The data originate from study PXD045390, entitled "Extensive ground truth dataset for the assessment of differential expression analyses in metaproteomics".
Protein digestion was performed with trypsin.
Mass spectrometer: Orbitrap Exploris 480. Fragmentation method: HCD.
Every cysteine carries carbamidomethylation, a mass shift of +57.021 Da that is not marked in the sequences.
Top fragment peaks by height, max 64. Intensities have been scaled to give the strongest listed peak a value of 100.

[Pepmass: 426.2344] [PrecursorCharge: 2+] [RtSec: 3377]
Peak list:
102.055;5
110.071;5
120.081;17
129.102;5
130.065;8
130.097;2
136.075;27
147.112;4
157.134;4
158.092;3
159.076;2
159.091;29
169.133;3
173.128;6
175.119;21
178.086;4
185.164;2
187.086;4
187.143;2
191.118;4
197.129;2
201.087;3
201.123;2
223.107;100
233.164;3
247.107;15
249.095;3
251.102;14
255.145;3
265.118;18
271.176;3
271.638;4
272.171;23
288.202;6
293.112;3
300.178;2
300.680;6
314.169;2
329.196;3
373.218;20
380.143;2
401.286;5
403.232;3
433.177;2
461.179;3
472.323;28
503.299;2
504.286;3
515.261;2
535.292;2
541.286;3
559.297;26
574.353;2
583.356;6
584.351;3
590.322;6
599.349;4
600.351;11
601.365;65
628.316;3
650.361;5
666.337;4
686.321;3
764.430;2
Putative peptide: SYEAIIR [0.99]
Modified residues: none | Bonds covered: 6 of 6 | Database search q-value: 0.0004 | Neutral mass: 850.454 Da | Order taken from the database: none
Matched peaks:
ion	m/z
a2	223.107
y5	601.365
y4	472.323
imm(Y)	136.075
y1	175.119
YE-CO internal	265.118
b2	251.102
y2	288.202
y5-H2O	583.356
y3	401.286
imm(E)	102.055
YE internal	293.112
y1-NH3	158.092
EA internal	201.087
y2-NH3	271.176
b3	380.143
y6	764.430
EAI internal	314.169